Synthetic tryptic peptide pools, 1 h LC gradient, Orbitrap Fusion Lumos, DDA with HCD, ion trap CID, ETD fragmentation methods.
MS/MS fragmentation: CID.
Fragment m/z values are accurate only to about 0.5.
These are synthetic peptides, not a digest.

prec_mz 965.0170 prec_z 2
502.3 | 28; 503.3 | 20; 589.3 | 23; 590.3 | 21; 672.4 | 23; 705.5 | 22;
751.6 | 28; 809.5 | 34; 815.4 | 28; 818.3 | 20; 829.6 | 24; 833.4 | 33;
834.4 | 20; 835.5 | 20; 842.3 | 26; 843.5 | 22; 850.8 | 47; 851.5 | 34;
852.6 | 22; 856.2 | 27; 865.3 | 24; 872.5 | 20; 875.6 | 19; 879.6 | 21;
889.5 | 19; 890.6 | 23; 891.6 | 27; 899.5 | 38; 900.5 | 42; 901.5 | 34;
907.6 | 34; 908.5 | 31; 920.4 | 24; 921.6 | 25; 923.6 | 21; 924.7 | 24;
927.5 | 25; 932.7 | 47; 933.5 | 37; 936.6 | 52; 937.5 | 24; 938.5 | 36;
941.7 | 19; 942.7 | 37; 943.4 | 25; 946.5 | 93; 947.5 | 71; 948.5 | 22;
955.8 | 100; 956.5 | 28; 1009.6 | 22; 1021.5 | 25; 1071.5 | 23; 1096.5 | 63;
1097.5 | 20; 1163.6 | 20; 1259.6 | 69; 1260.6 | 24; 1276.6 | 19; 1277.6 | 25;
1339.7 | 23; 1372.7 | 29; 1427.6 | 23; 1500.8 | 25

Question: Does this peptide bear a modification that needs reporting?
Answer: Modifications to report: none.

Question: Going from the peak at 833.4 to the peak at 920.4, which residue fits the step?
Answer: The separation is 87.0, consistent with serine (S) at residue mass 87.0.

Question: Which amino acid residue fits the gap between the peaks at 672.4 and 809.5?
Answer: Observed difference: 137.1. Matching residue: histidine (H). Residue mass: 137.1.

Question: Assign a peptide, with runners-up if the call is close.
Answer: MPSLGALYSAEHGLLLEK
Certainty: near certain
Other possibilities: nothing close

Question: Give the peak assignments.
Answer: y4 = 502.3; y6 = 672.4; y7 = 809.5; b8-H2O = 815.4; b8 = 833.4; b8 isotope = 834.4; y17++ = 899.5; b9 = 920.4; y8 = 938.5; precursor-H2O++ = 955.8; y9 = 1009.6; y10 = 1096.5; y10 isotope = 1097.5; y11 = 1259.6; y11 isotope = 1260.6; y12 = 1372.7; b14 = 1427.6; y14 = 1500.8

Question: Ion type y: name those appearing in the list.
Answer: y4, y6, y7, y8, y9, y10, y11, y12, y14 and y17.

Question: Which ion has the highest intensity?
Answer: What appears at m/z 955.8 is precursor-H2O++, namely the whole peptide after loss of water.